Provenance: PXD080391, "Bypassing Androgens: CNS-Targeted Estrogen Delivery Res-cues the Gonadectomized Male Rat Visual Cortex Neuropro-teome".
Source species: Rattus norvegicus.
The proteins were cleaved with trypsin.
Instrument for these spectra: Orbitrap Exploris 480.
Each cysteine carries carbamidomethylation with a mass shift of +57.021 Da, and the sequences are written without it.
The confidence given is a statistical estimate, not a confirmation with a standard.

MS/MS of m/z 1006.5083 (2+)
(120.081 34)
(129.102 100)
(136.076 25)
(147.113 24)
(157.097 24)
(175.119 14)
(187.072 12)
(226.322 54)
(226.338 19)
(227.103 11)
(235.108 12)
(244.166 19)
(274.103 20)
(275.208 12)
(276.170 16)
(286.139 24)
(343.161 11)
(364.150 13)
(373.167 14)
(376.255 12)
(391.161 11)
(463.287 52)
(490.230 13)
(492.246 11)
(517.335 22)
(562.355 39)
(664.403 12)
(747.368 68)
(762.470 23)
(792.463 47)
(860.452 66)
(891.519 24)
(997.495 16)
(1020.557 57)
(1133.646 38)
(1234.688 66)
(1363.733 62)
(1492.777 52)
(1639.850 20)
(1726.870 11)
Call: VGESFEETLEETVVSTKK (99%)
Modified residues: none | Precursor mass error: +1.2 ppm | Cleavages seen: 15 of 17 | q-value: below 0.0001 | Protein: Alpha-internexin (Ina, P23565) | Organism: Rattus norvegicus | Observed mass: 2011.002 Da | Stretches of unproven order: V1-G2, T12-V13
Identified fragments:
129.102: a2
1234.688: y11
1363.733: y12
1020.557: y9
463.287: y4
1492.777: y13
562.355: y5
1133.646: y10
120.081: imm F
157.097: b2
147.113: y1
286.139: b3
891.519: y8
762.470: y7
1639.850: y14
274.103: int GES
997.495: parent-H2O 2+
364.150: int ESF
235.108: int SF
275.208: y2
187.072: int GE
376.255: y3
1726.870: y15